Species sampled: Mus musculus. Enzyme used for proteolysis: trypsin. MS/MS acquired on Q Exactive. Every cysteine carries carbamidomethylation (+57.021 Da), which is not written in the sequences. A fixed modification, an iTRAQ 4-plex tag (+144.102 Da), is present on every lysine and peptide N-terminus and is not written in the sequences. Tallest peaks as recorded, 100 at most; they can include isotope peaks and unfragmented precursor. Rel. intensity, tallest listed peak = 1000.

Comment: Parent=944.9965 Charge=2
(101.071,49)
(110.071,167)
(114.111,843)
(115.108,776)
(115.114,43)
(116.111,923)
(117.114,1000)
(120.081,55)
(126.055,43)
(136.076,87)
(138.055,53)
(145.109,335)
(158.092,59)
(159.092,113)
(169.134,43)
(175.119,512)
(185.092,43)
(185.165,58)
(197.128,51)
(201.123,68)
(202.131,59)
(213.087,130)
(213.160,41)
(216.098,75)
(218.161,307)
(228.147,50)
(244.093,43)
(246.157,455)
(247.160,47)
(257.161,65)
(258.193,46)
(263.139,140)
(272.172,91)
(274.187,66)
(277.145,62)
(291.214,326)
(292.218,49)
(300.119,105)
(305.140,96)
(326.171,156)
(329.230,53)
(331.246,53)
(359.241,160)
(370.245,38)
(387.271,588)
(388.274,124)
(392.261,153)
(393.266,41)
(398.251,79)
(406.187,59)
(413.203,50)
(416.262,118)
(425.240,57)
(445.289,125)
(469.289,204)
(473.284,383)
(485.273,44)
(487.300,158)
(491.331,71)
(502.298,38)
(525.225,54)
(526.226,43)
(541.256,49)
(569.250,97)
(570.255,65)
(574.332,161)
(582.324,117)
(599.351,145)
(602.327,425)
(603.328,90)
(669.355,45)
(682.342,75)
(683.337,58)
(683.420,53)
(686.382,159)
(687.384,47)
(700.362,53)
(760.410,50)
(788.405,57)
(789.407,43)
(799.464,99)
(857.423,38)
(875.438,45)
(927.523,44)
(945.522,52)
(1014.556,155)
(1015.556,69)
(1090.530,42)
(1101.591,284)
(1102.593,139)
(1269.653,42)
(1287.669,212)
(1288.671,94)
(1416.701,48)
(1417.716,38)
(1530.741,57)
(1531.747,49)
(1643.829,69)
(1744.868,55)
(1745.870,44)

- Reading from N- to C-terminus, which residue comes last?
  Arginine, written R.

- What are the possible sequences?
  TLNEWSSQISPDLVR
Reliability: 99%

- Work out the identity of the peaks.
  101.07 -> immonium Q, 114.11 -> reporter ion, 115.11 -> reporter ion, 115.11 -> reporter ion, 116.11 -> reporter ion, 117.11 -> reporter ion, 145.11 -> cleaved tag, 158.09 -> y1-NH3, 159.09 -> immonium W, 175.12 -> y1, 185.09 -> internal SP, 185.17 -> internal LV-CO, 201.12 -> internal IS, 213.09 -> internal PD, 213.16 -> internal LV, 216.10 -> internal SQ, 218.16 -> a1, 244.09 -> internal NE, 246.16 -> b1, 247.16 -> b1 isotope, 257.16 -> y2-NH3, 274.19 -> y2, 300.12 -> internal SPD, 326.17 -> internal PDL, 331.25 -> a2, 359.24 -> b2, 370.25 -> y3-NH3, 387.27 -> y3, 388.27 -> y3 isotope, 413.20 -> internal ISPD, 425.24 -> internal PDLV, 445.29 -> a3, 473.28 -> b3, 485.27 -> y4-NH3, 502.30 -> y4, 574.33 -> a4, 582.32 -> y5-NH3, 599.35 -> y5, 602.33 -> b4, 603.33 -> b4 isotope, 669.36 -> y6-NH3, 686.38 -> y6, 687.38 -> y6 isotope, 760.41 -> a5, 788.41 -> b5, 789.41 -> b5 isotope, 799.46 -> y7, 857.42 -> b6-H2O, 875.44 -> b6, 927.52 -> y8, 1014.56 -> y9, 1015.56 -> y9 isotope, 1090.53 -> b8, 1101.59 -> y10, 1102.59 -> y10 isotope, 1269.65 -> y11-H2O, 1287.67 -> y11, 1288.67 -> y11 isotope, 1416.70 -> y12, 1417.72 -> y12 isotope, 1530.74 -> y13, 1531.75 -> y13 isotope, 1643.83 -> y14